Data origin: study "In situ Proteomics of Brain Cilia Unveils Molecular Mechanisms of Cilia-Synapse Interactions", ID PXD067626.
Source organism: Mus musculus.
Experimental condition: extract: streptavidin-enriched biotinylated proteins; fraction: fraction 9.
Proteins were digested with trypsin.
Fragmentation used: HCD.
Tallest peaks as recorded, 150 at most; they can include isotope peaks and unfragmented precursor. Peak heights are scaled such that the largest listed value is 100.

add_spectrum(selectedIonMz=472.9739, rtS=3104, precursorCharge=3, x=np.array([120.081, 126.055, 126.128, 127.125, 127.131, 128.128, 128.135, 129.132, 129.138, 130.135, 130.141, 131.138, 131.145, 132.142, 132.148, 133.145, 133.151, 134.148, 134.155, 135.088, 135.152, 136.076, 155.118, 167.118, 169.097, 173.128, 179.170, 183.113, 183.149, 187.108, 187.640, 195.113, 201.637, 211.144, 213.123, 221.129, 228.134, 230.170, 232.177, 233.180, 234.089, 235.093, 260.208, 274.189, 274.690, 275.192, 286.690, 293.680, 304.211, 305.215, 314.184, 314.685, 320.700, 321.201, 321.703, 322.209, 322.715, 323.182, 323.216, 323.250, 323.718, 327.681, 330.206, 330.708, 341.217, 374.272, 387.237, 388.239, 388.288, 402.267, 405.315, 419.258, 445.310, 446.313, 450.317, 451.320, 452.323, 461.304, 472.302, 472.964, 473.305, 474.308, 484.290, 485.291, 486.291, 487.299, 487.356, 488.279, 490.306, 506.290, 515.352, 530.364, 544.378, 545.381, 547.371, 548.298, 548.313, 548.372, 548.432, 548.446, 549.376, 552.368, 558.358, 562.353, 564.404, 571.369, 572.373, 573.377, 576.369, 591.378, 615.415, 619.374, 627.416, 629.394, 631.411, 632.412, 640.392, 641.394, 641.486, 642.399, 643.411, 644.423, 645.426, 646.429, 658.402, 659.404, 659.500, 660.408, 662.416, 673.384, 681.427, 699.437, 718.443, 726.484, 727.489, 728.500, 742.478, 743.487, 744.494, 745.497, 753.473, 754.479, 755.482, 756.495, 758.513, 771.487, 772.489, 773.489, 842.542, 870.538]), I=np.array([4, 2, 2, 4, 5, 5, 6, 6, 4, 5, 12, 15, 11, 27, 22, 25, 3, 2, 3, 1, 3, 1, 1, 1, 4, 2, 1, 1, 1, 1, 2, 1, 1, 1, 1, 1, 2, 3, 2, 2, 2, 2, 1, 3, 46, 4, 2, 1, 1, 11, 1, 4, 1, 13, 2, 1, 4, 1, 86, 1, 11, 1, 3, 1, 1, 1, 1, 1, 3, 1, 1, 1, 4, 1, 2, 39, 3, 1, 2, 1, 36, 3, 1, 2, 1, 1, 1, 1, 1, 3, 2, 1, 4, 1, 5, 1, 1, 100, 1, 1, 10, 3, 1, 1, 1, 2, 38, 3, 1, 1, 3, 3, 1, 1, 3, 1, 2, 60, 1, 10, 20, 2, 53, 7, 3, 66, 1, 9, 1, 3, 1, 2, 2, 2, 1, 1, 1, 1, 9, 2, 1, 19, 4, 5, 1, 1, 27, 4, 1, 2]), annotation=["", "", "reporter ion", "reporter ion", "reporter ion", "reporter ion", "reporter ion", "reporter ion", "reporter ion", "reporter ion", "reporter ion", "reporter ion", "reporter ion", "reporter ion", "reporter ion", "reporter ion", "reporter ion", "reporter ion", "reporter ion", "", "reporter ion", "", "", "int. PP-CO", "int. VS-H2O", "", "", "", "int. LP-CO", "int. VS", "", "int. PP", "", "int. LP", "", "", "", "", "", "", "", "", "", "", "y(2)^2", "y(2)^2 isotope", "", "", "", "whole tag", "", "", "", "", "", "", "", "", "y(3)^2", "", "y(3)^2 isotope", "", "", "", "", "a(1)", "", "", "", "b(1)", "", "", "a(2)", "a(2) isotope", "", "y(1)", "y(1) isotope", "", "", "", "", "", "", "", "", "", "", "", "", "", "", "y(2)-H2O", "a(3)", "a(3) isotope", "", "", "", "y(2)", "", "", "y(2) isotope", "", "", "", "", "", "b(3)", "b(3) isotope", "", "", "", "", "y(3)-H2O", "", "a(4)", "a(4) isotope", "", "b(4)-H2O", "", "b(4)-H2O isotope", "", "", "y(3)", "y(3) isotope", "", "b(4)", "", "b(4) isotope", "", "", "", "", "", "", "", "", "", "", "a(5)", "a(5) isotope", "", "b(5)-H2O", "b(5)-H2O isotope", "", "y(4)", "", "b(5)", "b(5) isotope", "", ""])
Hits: {"[+304.2071]-PAVSLPPK[+304.2071]": 0.99}
Modifications: a TMTpro tag on the N-terminus and a TMTpro tag on K8 | Chemical formula: C54[13C]14H115N11[15N]4O16 | Theoretical neutral mass: 1415.8997 Da | Mass error: +0.1 ppm | Matched intensity: 80% | Taxon: Mus musculus | Order not shown by the fragments: A2-V3